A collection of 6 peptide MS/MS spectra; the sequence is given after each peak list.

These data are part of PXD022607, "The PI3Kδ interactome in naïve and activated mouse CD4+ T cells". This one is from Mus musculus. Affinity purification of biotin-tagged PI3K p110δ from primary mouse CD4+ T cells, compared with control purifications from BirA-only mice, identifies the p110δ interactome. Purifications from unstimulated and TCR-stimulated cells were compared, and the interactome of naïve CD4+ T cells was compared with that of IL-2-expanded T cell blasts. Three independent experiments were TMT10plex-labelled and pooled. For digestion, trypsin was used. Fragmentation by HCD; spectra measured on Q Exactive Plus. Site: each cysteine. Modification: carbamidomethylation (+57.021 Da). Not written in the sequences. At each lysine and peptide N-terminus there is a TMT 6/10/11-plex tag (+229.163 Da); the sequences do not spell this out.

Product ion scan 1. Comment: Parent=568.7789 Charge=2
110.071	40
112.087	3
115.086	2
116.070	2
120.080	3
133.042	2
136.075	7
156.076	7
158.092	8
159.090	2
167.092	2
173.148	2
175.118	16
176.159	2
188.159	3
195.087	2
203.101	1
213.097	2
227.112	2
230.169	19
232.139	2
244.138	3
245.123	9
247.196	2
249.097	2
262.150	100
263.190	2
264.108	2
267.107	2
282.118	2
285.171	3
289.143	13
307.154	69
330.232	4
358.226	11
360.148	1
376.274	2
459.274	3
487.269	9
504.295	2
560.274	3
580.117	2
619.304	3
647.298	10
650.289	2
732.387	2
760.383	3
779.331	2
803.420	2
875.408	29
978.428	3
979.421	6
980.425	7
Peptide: QECLDSR - confident, 99%
Precursor mass error: -5.5 ppm
Fragment annotation:
110.071	40 unknown
112.087	3 imm. R-NH3
115.086	2 unknown
116.070	2 unknown
120.080	3 unknown
133.042	2 imm. C(cam)
136.075	7 unknown
156.076	7 unknown
158.092	8 y1-NH3
159.090	2 unknown
167.092	2 unknown
173.148	2 unknown
175.118	16 y1
176.159	2 unknown
188.159	3 unknown
195.087	2 unknown
203.101	1 unknown
213.097	2 unknown
227.112	2 unknown
230.169	19 intact tag
232.139	2 unknown
244.138	3 y2-H2O
245.123	9 y2-NH3
247.196	2 unknown
249.097	2 unknown
262.150	100 y2
263.190	2 unknown
264.108	2 unknown
267.107	2 unknown
282.118	2 unknown
285.171	3 unknown
289.143	13 unknown
307.154	69 unknown
330.232	4 a1
358.226	11 b1
360.148	1 y3-NH3
376.274	2 unknown
459.274	3 a2
487.269	9 b2
504.295	2 unknown
560.274	3 unknown
580.117	2 unknown
619.304	3 a3
647.298	10 b3
650.289	2 y5
732.387	2 a4
760.383	3 b4
779.331	2 y6
803.420	2 unknown
875.408	29 b5
978.428	3 unknown
979.421	6 unknown
980.425	7 unknown

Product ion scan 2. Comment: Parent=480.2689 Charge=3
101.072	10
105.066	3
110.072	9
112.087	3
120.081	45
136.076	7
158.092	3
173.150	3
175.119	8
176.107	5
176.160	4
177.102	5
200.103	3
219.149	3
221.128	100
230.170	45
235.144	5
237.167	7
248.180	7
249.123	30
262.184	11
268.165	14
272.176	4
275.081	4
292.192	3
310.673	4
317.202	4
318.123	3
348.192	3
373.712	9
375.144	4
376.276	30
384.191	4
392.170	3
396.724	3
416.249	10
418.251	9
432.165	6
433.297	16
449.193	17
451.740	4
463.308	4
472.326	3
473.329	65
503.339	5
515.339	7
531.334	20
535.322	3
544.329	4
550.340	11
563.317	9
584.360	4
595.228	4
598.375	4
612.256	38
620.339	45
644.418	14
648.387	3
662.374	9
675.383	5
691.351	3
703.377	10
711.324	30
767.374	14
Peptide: WFGM[+15.9949]AQPK - confident, 99%
Precursor mass error: +0.3 ppm
Fragment annotation:
101.072	10 imm. Q
105.066	3 unknown
110.072	9 unknown
112.087	3 unknown
120.081	45 imm. F
136.076	7 unknown
158.092	3 unknown
173.150	3 unknown
175.119	8 unknown
176.107	5 unknown
176.160	4 unknown
177.102	5 unknown
200.103	3 unknown
219.149	3 unknown
221.128	100 unknown
230.170	45 intact tag
235.144	5 unknown
237.167	7 y2++
248.180	7 unknown
249.123	30 unknown
262.184	11 unknown
268.165	14 unknown
272.176	4 unknown
275.081	4 unknown
292.192	3 unknown
310.673	4 unknown
317.202	4 unknown
318.123	3 unknown
348.192	3 unknown
373.712	9 unknown
375.144	4 unknown
376.276	30 y1
384.191	4 unknown
392.170	3 unknown
396.724	3 unknown
416.249	10 b1
418.251	9 unknown
432.165	6 unknown
433.297	16 unknown
449.193	17 unknown
451.740	4 unknown
463.308	4 unknown
472.326	3 unknown
473.329	65 y2
503.339	5 unknown
515.339	7 unknown
531.334	20 unknown
535.322	3 a2
544.329	4 unknown
550.340	11 unknown
563.317	9 b2
584.360	4 y3-NH3
595.228	4 unknown
598.375	4 unknown
612.256	38 unknown
620.339	45 b3
644.418	14 unknown
648.387	3 unknown
662.374	9 unknown
675.383	5 unknown
691.351	3 unknown
703.377	10 b4-CH4SO
711.324	30 unknown
767.374	14 b4

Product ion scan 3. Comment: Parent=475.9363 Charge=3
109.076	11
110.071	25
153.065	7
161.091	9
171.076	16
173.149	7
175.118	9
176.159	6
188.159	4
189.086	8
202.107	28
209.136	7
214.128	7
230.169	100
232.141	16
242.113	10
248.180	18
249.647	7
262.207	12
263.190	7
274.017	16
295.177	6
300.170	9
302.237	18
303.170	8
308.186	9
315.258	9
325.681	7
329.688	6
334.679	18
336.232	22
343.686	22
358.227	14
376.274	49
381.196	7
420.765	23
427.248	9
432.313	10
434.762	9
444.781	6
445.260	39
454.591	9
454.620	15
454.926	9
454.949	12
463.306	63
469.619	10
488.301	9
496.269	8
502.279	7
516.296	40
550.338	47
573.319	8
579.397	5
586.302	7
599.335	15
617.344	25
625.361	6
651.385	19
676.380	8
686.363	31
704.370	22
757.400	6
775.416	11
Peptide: QSATSATSSK - confident, 99%
Precursor mass error: -0.4 ppm
Fragment annotation:
109.076	11 unknown
110.071	25 unknown
153.065	7 unknown
161.091	9 unknown
171.076	16 unknown
173.149	7 unknown
175.118	9 unknown
176.159	6 unknown
188.159	4 unknown
189.086	8 unknown
202.107	28 unknown
209.136	7 unknown
214.128	7 unknown
230.169	100 intact tag
232.141	16 unknown
242.113	10 unknown
248.180	18 unknown
249.647	7 unknown
262.207	12 unknown
263.190	7 unknown
274.017	16 unknown
295.177	6 unknown
300.170	9 unknown
302.237	18 unknown
303.170	8 unknown
308.186	9 unknown
315.258	9 unknown
325.681	7 unknown
329.688	6 unknown
334.679	18 unknown
336.232	22 unknown
343.686	22 unknown
358.227	14 b1
376.274	49 y1
381.196	7 unknown
420.765	23 unknown
427.248	9 b2-H2O
432.313	10 unknown
434.762	9 unknown
444.781	6 unknown
445.260	39 b2
454.591	9 unknown
454.620	15 unknown
454.926	9 unknown
454.949	12 unknown
463.306	63 y2
469.619	10 unknown
488.301	9 a3
496.269	8 unknown
502.279	7 unknown
516.296	40 b3
550.338	47 y3
573.319	8 unknown
579.397	5 unknown
586.302	7 unknown
599.335	15 b4-H2O
617.344	25 b4
625.361	6 unknown
651.385	19 y4
676.380	8 a5
686.363	31 b5-H2O
704.370	22 b5
757.400	6 b6-H2O
775.416	11 b6

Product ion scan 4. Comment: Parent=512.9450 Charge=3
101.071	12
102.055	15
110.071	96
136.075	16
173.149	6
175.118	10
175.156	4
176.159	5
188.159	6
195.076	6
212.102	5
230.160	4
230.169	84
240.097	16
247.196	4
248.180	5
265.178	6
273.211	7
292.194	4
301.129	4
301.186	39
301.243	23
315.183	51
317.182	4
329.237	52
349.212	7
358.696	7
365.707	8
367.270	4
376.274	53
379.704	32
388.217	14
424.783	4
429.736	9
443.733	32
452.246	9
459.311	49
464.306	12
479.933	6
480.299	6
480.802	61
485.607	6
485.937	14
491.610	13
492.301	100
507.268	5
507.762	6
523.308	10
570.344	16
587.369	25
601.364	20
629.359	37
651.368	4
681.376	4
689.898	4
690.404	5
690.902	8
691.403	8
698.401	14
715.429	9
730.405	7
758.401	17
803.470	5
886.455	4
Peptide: VYHEQQM[+15.9949]K - confident, 99%
Precursor mass error: -2.6 ppm
Fragment annotation:
101.071	12 imm. Q
102.055	15 imm. E
110.071	96 imm. H
136.075	16 imm. Y
173.149	6 unknown
175.118	10 unknown
175.156	4 unknown
176.159	5 unknown
188.159	6 unknown
195.076	6 unknown
212.102	5 unknown
230.160	4 unknown
230.169	84 intact tag
240.097	16 unknown
247.196	4 unknown
248.180	5 unknown
265.178	6 unknown
273.211	7 unknown
292.194	4 unknown
301.129	4 YH internal
301.186	39 unknown
301.243	23 a1
315.183	51 b3++
317.182	4 unknown
329.237	52 b1
349.212	7 unknown
358.696	7 unknown
365.707	8 unknown
367.270	4 unknown
376.274	53 y1
379.704	32 b4++
388.217	14 unknown
424.783	4 unknown
429.736	9 unknown
443.733	32 b5++
452.246	9 unknown
459.311	49 y2-CH4SO
464.306	12 a2
479.933	6 unknown
480.299	6 unknown
480.802	61 unknown
485.607	6 unknown
485.937	14 unknown
491.610	13 precursor-CH4SO+++
492.301	100 b2
507.268	5 precursor-NH3+++
507.762	6 b6++
523.308	10 y2
570.344	16 unknown
587.369	25 y3-CH4SO
601.364	20 a3
629.359	37 b3
651.368	4 y3
681.376	4 unknown
689.898	4 unknown
690.404	5 unknown
690.902	8 unknown
691.403	8 unknown
698.401	14 unknown
715.429	9 y4-CH4SO
730.405	7 a4
758.401	17 b4
803.470	5 unknown
886.455	4 b5

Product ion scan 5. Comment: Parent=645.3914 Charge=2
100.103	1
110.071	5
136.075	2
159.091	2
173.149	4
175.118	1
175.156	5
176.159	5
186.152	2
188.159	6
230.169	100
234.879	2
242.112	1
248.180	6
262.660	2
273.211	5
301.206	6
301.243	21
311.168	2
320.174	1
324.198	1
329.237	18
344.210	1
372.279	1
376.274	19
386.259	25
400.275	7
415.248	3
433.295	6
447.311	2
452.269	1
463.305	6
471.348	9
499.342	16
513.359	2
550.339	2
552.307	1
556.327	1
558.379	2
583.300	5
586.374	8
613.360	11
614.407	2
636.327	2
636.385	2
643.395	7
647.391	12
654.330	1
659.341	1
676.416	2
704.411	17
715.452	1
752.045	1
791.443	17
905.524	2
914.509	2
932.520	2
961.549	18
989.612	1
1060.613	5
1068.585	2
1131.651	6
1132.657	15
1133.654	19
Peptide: VGLSGPSSK - confident, 99%
Precursor mass error: -5.7 ppm
Fragment annotation:
100.103	1 unknown
110.071	5 unknown
136.075	2 unknown
159.091	2 unknown
173.149	4 unknown
175.118	1 unknown
175.156	5 unknown
176.159	5 unknown
186.152	2 unknown
188.159	6 unknown
230.169	100 intact tag
234.879	2 unknown
242.112	1 SGP internal
248.180	6 unknown
262.660	2 unknown
273.211	5 unknown
301.206	6 unknown
301.243	21 a1
311.168	2 unknown
320.174	1 unknown
324.198	1 y4++
329.237	18 b1
344.210	1 unknown
372.279	1 unknown
376.274	19 y1
386.259	25 b2
400.275	7 unknown
415.248	3 unknown
433.295	6 unknown
447.311	2 unknown
452.269	1 unknown
463.305	6 y2
471.348	9 a3
499.342	16 b3
513.359	2 unknown
550.339	2 y3
552.307	1 unknown
556.327	1 unknown
558.379	2 a4
583.300	5 unknown
586.374	8 b4
613.360	11 unknown
614.407	2 unknown
636.327	2 unknown
636.385	2 precursor-H2O++
643.395	7 b5
647.391	12 y4
654.330	1 unknown
659.341	1 unknown
676.416	2 unknown
704.411	17 y5
715.452	1 unknown
752.045	1 unknown
791.443	17 y6
905.524	2 unknown
914.509	2 b8
932.520	2 unknown
961.549	18 y8
989.612	1 unknown
1060.613	5 unknown
1068.585	2 unknown
1131.651	6 unknown
1132.657	15 unknown
1133.654	19 unknown

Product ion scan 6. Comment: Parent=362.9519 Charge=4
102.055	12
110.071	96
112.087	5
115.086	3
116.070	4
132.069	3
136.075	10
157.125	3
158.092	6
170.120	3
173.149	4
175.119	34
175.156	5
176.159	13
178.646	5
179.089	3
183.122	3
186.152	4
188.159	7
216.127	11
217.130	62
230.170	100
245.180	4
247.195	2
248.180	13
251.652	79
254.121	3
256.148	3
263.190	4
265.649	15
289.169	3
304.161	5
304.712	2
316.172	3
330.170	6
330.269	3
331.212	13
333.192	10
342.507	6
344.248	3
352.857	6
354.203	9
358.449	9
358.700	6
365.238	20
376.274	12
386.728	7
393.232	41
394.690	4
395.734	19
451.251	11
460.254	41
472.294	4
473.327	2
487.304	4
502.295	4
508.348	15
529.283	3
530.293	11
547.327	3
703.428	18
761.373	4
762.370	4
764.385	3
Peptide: YHEEKER - confident, 99%
Precursor mass error: -2.8 ppm
Fragment annotation:
102.055	12 imm. E
110.071	96 imm. H
112.087	5 imm. R-NH3
115.086	3 unknown
116.070	4 unknown
132.069	3 unknown
136.075	10 imm. Y
157.125	3 unknown
158.092	6 y1-NH3
170.120	3 unknown
173.149	4 unknown
175.119	34 y1
175.156	5 unknown
176.159	13 unknown
178.646	5 unknown
179.089	3 unknown
183.122	3 unknown
186.152	4 unknown
188.159	7 unknown
216.127	11 unknown
217.130	62 unknown
230.170	100 intact tag
245.180	4 unknown
247.195	2 unknown
248.180	13 unknown
251.652	79 unknown
254.121	3 unknown
256.148	3 unknown
263.190	4 unknown
265.649	15 b2++
289.169	3 unknown
304.161	5 y2
304.712	2 unknown
316.172	3 unknown
330.170	6 b3++
330.269	3 unknown
331.212	13 y3++
333.192	10 unknown
342.507	6 unknown
344.248	3 unknown
352.857	6 y6+++
354.203	9 unknown
358.449	9 precursor-H2O++++
358.700	6 precursor-H2O++++ isotope
365.238	20 a1
376.274	12 unknown
386.728	7 y4-H2O++
393.232	41 b1
394.690	4 b4++
395.734	19 y4++
451.251	11 y5-H2O++
460.254	41 y5++
472.294	4 unknown
473.327	2 unknown
487.304	4 EK internal
502.295	4 a2
508.348	15 unknown
529.283	3 unknown
530.293	11 b2
547.327	3 unknown
703.428	18 unknown
761.373	4 unknown
762.370	4 unknown
764.385	3 unknown